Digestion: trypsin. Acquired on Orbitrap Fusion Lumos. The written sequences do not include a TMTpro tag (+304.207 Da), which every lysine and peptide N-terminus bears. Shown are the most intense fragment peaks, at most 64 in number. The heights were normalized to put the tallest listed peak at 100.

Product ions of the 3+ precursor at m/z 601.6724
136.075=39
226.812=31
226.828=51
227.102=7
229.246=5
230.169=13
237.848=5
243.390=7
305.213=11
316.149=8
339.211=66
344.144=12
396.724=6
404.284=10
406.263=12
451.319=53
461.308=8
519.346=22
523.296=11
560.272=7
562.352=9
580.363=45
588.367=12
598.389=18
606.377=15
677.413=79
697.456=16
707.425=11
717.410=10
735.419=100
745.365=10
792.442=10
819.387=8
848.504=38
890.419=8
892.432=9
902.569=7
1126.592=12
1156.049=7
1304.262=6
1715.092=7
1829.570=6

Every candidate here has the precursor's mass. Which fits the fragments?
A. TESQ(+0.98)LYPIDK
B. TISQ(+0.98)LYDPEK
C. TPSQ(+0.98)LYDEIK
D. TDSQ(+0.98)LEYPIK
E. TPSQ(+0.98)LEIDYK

The answer is B, TISQ(+0.98)LYDPEK.

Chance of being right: 99%
Explained peaks: 136.08: immonium Y, 227.10: int PE, 305.21: whole tag, 339.21: y3²⁺, 396.72: y4²⁺, 406.26: b1, 451.32: y1, 519.35: b2, 562.35: y2-H2O, 580.36: y2, 588.37: b3-H2O, 606.38: b3, 677.41: y3, 707.43: a4, 717.41: b4-H2O, 735.42: b4, 792.44: y4, 848.50: b5, 1126.59: b7